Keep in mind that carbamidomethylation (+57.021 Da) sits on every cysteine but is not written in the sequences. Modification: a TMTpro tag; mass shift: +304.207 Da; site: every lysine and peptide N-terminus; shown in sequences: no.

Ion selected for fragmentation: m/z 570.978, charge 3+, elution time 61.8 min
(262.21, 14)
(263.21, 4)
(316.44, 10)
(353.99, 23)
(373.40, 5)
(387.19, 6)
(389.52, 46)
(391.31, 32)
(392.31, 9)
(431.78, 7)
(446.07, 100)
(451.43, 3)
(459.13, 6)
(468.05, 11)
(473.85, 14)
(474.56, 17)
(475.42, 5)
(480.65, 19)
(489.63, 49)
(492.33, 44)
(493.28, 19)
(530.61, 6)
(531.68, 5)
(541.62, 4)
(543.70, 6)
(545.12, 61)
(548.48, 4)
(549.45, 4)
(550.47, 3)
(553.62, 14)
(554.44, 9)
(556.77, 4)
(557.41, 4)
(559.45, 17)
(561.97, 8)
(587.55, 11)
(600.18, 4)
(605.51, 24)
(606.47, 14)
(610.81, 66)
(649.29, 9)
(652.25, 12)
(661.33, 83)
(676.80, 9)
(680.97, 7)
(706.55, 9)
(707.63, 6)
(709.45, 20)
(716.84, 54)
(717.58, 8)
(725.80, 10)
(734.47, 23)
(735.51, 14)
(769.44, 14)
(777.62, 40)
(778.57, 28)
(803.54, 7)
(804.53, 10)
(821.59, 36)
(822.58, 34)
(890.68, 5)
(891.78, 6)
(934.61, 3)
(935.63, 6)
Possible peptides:
  TATAGAISELTESR (confident, 99%)
Molecular formula: C65[13C]7H124N18[15N]2O27
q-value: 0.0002
Species: Homo sapiens
Neutral mass: 1709.912 Da
Residues whose order the peaks leave open: T1-G5, S13-R14
Fragment matches: {"262.21": "y2", "353.99": "b5^2", "389.52": "b6^2", "391.31": "y3", "392.31": "y3 M+1", "446.07": "b7^2", "468.05": "y8^2", "489.63": "b8^2", "492.33": "y4", "493.28": "y4 M+1", "545.12": "b9-18^2", "605.51": "y5", "610.81": "b10^2", "661.33": "b11^2", "706.55": "b5", "725.80": "b12^2", "734.47": "y6", "735.51": "y6 M+1", "777.62": "b6", "803.54": "y7-18", "821.59": "y7", "890.68": "b7", "934.61": "y8"}

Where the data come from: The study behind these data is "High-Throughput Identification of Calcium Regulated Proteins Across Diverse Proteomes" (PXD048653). The sample material stems from Homo sapiens. Conditions of this sample: strain: HEK293T; material: cell lysate, soluble fraction after heating; treatment: thermal gradient 42-62 °C (PISA). Protease for the digest: trypsin. The measurements used Orbitrap Eclipse as the mass spectrometer and CID for fragmentation. Fragments were measured at unit resolution, so match them within 0.5 m/z.